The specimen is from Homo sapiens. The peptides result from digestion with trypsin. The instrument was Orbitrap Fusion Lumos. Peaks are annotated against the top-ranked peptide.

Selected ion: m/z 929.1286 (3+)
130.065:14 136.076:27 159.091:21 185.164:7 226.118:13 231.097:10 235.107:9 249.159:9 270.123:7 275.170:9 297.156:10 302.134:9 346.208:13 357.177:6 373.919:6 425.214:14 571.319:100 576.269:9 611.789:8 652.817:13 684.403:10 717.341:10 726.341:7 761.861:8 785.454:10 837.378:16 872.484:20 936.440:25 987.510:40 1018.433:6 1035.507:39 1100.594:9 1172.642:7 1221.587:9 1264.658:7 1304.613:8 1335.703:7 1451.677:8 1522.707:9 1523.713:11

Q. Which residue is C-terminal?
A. Residue: lysine (K).

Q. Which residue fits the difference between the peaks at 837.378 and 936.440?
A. Subtraction gives 99.062, which matches the residue mass of valine (V) (99.068).

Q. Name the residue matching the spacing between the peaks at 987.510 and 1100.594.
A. Gap of 113.084 observed, consistent with residue mass 113.084 for leucine or isoleucine (L/I).

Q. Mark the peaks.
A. 275.170 -> y2 +QK | 346.208 -> y3 +A | 571.319 -> y5 +PQ | 684.403 -> y6 +L | 785.454 -> y7 +T | 872.484 -> y8 +S | 987.510 -> y9 +D | 1100.594 -> y10 +I | 837.378 -> b7 | 936.440 -> b8 +V | 1035.507 -> b9 +V | 1221.587 -> b10 +W | 1451.677 -> b12 +TE | 726.341 -> b12²⁺ | 1522.707 -> b13 +A | 761.861 -> b13²⁺ | 1304.613 -> b11-H2O | 652.817 -> b11-H2O²⁺ | 717.341 -> b12-H2O²⁺ | 185.164 -> a2 | 226.118 -> int(PQ) | 231.097 -> int(TE) | 235.107 -> int(AY) | 297.156 -> int(PQA) | 302.134 -> int(TEA) | 357.177 -> int(IDQ) | 425.214 -> int(PQAQ) | 136.076 -> imm Y | 159.091 -> imm W | 1523.713 -> b13 isotope

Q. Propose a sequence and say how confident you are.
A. VIDQEHDVVWTEAYIDSTLPQAQK
Estimated confidence: firm

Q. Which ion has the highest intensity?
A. m/z: 571.319 | Ion: y5 | Description: the last 5 residues (PQAQK), charge 1+

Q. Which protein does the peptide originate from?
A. Voltage-dependent calcium channel subunit alpha-2/delta-3 (CACNA2D3, Q8IZS8), residues 443 to 466.

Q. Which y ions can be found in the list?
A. y2, y3, y5, y6, y7, y8, y9 and y10.